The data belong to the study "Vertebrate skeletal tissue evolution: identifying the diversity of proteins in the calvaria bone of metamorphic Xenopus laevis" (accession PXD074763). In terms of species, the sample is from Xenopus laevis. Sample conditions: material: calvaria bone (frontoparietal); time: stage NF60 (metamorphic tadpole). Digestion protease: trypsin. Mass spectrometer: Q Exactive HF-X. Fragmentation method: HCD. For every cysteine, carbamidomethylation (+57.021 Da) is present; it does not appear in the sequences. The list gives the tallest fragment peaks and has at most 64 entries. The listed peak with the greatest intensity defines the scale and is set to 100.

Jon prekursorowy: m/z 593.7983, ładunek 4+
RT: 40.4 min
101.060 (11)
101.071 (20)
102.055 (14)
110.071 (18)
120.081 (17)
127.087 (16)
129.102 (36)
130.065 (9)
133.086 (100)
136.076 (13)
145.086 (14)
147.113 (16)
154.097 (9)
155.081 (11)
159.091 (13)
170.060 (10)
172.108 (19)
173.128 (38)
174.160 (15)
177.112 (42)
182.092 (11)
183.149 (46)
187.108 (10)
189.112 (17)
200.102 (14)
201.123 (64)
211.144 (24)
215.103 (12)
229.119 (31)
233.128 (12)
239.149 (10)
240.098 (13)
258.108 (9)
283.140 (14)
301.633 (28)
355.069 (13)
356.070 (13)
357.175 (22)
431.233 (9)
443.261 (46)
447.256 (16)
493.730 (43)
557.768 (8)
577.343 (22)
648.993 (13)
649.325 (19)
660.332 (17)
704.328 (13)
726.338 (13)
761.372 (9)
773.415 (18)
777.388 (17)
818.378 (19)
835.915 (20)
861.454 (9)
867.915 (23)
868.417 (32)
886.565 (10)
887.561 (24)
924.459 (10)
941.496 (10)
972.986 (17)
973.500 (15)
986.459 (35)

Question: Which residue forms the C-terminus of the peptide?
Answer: Lysine, i.e. K.

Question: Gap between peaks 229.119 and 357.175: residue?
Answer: The step is 128.056; glutamine (Q) has residue mass 128.059 and matches it.

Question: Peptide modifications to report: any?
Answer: Yes. The peptide carries the following: oxidation on M10.

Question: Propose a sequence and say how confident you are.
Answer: VEQAPIVDIM[+15.9949]FHDFRDPAQK 99%

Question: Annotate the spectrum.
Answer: 201.123 is a(2) | 443.261 is y(4) | 129.102 is y(1)-H2O | 868.417 is y(14)++ iso1 | 229.119 is b(2) | 867.915 is y(14)++ | 357.175 is b(3) | 835.915 is y(14)-CH4SO++ | 101.071 is Q immonium | 818.378 is y(13)++ | 649.325 is y(16)+++ iso1 | 110.071 is H immonium | 972.986 is y(16)++ | 120.081 is F immonium | 147.113 is y(1) | 102.055 is E immonium | 704.328 is y(11)++ | 648.993 is y(16)+++ | 924.459 is y(15)++ | 431.233 is y(7)++ | 861.454 is y(7)

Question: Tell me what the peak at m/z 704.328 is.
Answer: Peak m/z 704.328 -> y(11)++: the last 11 residues (MFHDFRDPAQK), charge 2+.

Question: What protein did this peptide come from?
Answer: Fibrillar collagen NC1 domain-containing protein (XELAEV_18038329mg, A0A974C610), residues 1975 to 1994; it is shared, with other genes numbering 1.

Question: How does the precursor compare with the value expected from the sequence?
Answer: The deviation from the calculated m/z of 593.7980 is +0.4 ppm.

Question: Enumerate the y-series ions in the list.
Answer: y1, y4, y7, y11, y13, y14, y15 and y16.